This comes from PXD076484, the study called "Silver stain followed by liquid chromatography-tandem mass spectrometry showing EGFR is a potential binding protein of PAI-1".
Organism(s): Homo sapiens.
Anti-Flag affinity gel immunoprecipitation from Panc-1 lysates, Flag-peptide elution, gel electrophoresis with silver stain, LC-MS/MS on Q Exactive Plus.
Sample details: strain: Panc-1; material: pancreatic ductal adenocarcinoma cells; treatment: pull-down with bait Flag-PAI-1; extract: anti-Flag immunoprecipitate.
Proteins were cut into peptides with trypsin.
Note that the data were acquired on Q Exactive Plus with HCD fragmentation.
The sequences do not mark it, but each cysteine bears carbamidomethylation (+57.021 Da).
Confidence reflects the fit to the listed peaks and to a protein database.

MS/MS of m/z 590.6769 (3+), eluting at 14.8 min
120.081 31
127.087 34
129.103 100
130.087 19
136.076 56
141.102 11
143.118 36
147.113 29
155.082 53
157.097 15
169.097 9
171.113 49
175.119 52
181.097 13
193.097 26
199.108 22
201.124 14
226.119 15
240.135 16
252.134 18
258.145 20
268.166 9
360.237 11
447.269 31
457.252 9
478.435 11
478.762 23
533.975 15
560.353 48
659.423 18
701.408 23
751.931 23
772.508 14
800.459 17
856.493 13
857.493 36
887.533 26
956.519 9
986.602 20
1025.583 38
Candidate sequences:
  VAPTSAEKVDLVLSGKR (prob. 0.99)
Elemental formula: C77H136N22O25
Monoisotopic mass: 1769.0047 Da
Bonds covered: 11 of 16
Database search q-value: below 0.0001
Precursor neutral mass: 1769.009 Da
Residues whose order the peaks leave open: V1-A2, S5-K8, G15-K16
Assigned peaks: 175.119 (y1), 360.237 (y3), 447.269 (y4), 560.353 (y5), 659.423 (y6), 772.508 (y7), 887.533 (y8), 986.602 (y9), 701.408 (y13++), 751.931 (y14++), 800.459 (y15++), 533.975 (y15+++), 171.113 (b2), 268.166 (b3), 143.118 (a2), 240.135 (int(LSG-H2O)), 258.145 (int(LSG))